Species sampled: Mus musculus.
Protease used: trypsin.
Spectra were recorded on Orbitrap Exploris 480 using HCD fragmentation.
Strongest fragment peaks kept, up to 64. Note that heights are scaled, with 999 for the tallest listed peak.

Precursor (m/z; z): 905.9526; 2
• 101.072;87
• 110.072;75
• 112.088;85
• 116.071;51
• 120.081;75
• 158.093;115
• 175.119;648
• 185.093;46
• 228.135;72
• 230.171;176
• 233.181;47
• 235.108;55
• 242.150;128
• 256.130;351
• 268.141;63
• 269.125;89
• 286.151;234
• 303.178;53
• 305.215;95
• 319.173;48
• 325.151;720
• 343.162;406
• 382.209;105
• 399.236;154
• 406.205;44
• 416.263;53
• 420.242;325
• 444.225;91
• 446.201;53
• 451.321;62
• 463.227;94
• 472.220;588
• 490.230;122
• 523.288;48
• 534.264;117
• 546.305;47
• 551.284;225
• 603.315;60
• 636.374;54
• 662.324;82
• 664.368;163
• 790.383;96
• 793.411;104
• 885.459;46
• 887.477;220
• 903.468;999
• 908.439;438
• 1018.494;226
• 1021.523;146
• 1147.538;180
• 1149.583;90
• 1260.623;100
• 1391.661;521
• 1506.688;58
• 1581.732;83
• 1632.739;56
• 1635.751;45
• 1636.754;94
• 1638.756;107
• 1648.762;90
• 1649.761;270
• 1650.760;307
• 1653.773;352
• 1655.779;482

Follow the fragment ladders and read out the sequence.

With m/z 905.9526 and charge 2+, the precursor has a neutral mass of 1809.891 Da.

Beginning at water plus a proton (19.018), read the y ions from the C-terminus:
y1 175.119: +156.101 = R
y3 319.173: +144.054 = a gap consistent with G + S
y4 406.205: +87.032 = S
y5 463.227: +57.022 = G
y6 534.264: +71.037 = A
y7 662.324: +128.060 = Q
y8 790.383: +128.059 = Q
y9 903.468: +113.085 = L/I
y10 1018.494: +115.026 = D
y11 1147.538: +129.044 = E
y12 1260.623: +113.085 = L/I
y13 1391.661: +131.038 = M
Taking the last y ion from MH+ leaves 419.24 = D with the terminal +304.21

From the N-terminus, the b series, with one proton (1.007) as its origin:
b1 420.242: +419.235 = D with the terminal +304.21
b2 551.284: +131.042 = M
b3 664.368: +113.084 = L/I
b4 793.411: +129.043 = E
b5 908.439: +115.028 = D
b6 1021.523: +113.084 = L/I
b7 1149.583: +128.060 = Q

So far the sequence reads [+304.2071]-DMLEDLQQAGS[gap 144.054]R, with masses in place of the unread parts. L stands for leucine or isoleucine, which have the same mass.

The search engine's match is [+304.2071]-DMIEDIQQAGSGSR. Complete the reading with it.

The gap of 144.054 is GS, calculated 144.053.
The whole peptide comes to 1809.885 Da, against 1809.891 measured.

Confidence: 99%
Fragment matches:
903.468,y9
175.119,y1
1391.661,y13
908.439,b5
420.242,b1
1018.494,y10
551.284,b2
1147.538,y11
664.368,b3
1021.523,b6
242.150,int(IQ)
534.264,y6
158.093,y1-NH3
793.411,b4
1260.623,y12
790.383,y8
305.215,intact tag
463.227,y5
1149.583,b7
101.072,imm Q
112.088,imm R-NH3
662.324,y7
636.374,a3
446.201,y5-NH3
319.173,y3
523.288,a2
885.459,y9-H2O
406.205,y4